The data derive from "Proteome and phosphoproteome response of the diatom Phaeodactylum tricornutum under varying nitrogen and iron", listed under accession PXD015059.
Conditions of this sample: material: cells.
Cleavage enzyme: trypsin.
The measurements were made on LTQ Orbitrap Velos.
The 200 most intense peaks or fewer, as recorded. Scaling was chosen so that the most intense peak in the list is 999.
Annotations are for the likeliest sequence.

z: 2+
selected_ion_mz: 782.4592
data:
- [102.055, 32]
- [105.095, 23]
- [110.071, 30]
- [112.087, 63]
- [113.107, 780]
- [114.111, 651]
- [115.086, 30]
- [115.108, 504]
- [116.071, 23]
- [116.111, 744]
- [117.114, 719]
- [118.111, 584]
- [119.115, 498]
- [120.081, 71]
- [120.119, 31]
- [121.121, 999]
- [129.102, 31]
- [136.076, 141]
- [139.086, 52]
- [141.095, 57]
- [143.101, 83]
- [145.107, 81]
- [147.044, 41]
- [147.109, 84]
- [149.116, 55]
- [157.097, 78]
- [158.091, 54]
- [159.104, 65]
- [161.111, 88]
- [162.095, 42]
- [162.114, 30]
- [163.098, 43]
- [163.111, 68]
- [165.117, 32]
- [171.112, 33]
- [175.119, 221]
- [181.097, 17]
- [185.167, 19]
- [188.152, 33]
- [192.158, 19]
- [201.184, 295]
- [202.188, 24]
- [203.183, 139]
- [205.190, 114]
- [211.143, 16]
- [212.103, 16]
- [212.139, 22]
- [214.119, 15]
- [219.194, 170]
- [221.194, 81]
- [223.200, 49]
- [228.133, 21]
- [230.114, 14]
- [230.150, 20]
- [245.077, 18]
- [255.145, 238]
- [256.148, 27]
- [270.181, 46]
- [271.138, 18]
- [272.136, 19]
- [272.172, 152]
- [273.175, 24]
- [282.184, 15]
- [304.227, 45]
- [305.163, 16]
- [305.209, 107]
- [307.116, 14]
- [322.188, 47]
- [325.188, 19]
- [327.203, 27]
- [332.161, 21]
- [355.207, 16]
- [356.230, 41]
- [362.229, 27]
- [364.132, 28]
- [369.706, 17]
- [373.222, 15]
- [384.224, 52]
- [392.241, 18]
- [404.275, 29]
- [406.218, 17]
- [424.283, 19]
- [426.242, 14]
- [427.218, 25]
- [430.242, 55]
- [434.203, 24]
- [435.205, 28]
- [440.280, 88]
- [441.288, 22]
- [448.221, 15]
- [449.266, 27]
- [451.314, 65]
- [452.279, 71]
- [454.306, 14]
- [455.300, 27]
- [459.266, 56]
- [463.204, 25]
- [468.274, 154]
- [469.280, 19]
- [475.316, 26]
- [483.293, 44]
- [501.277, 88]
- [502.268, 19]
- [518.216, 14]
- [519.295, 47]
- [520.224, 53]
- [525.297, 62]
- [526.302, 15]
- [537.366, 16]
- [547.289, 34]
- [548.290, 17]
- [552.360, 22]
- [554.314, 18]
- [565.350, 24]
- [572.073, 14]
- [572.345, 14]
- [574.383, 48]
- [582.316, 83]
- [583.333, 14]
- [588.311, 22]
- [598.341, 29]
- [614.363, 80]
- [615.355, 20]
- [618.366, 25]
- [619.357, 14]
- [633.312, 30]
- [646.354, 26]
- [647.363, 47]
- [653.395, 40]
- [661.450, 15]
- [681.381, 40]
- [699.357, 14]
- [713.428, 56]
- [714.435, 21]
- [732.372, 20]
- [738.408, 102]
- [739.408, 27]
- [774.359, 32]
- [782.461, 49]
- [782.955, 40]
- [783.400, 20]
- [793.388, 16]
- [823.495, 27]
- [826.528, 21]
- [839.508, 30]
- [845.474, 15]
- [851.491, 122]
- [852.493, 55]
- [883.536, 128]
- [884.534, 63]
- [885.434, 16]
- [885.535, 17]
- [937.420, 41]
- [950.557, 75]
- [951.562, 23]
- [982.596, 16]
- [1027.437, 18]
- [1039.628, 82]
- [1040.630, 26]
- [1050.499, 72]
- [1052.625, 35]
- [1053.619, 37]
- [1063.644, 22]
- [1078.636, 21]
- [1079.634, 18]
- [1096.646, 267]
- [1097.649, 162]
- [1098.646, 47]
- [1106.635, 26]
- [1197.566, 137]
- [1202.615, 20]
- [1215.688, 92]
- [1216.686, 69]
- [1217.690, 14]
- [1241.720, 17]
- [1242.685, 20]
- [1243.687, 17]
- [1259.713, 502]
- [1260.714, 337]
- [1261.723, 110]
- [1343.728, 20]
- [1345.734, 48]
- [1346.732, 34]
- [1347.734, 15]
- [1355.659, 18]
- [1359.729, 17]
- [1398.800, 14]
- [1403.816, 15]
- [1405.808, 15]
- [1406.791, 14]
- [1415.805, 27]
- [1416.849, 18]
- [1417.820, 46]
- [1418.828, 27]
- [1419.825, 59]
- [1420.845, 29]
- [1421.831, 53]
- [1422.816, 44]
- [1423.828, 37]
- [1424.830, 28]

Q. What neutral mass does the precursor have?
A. 1562.904 Da, i.e. (m/z − 1.00728) × 2.

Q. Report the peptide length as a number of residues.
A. Residues: 13.

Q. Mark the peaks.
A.
y1 +R 175.119
y2 +P 272.172
y3 +T 373.222
y4 +G 430.242
y5 +A 501.277
y6 +I 614.363
y7 +V 713.428
y9 +GL 883.536
y10 +V 982.596
y11 +G 1039.628
y12 +G 1096.646
b1 +(itraq8)-Y 468.274
b2 +G 525.297
b3 +G 582.316
b4 +V 681.381
b5 +G 738.408
b6 +L 851.491
b7 +V 950.557
b8 +I 1063.644
y1-NH3 158.091
y2-NH3 255.145
y3-H2O 355.207
y10-NH3^2+ 483.293
y12-H2O 1078.636
a1 440.280
a4 653.395
a6 823.495
precursor^2+ 782.461
AGT-H2O internal 212.103
GGV internal 214.119
AGT internal 230.114
VGL internal 270.181
GGVG internal 271.138
GVGL internal 327.203
imm(R-NH3) 112.087
imm(Y) 136.076
reporter ion 113.107
reporter ion 114.111
reporter ion 115.108
reporter ion 116.111
reporter ion 117.114
reporter ion 118.111
reporter ion 119.115
reporter ion 120.119
reporter ion 121.121
y2-NH3 M+1 256.148
y2 M+1 273.175
b1 M+1 469.280
b2 M+1 526.302
y7 M+1 714.435
b5 M+1 739.408
b6 M+1 852.493
y9 M+1 884.534
y9 M+2 885.535
b7 M+1 951.562
y11 M+1 1040.630
y12-H2O M+1 1079.634
y12 M+1 1097.649
y12 M+2 1098.646

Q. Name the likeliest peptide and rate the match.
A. (itraq8)-YGGVGLVIAGTPR
Reliability: 0.99